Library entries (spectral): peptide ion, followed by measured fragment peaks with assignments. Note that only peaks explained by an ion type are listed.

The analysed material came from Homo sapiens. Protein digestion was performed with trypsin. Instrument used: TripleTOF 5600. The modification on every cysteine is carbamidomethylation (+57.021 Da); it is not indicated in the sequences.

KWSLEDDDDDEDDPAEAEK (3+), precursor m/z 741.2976
102.056:11 "E immonium"; 231.060:16 "DD internal"; 258.150:11 "b4++"; 322.668:15 "b5++"; 346.087:9 "DDD internal"
347.193:38 "y3"; 360.105:9 "EDD internal"; 402.216:9 "b3"; 476.229:14 "y4"; 498.222:9 "PAEAE internal"
515.302:17 "b4"; 547.277:10 "y5"; 644.320:43 "y6"; 644.341:100 "b5"; 759.364:9 "b6"
856.385:9 "b7-H2O"; 874.372:46 "y8"; 874.394:44 "b7"; 985.415:12 "y9-H2O"; 1003.427:18 "y9"
1104.440:10 "b9"; 1118.452:9 "y10"; 1201.449:11 "b10-H2O"; 1219.457:32 "b10"
Posterior probability: 99%

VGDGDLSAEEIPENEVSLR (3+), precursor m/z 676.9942
86.098:25 "L/I immonium"; 175.117:11 "y1"; 201.122:12 "LS internal"; 227.100:10 "PE internal"; 375.232:16 "y3"
463.245:9 "y8-H2O++"; 472.247:58 "y8++"; 474.308:30 "y4"; 603.335:13 "y5"; 626.273:13 "b7-H2O"
717.394:31 "y6"; 829.420:11 "y7-NH3"; 844.361:18 "b9"; 846.420:14 "y7"; 943.473:100 "y8"
973.407:27 "b10"; 1086.489:12 "b11"
Posterior probability: 99%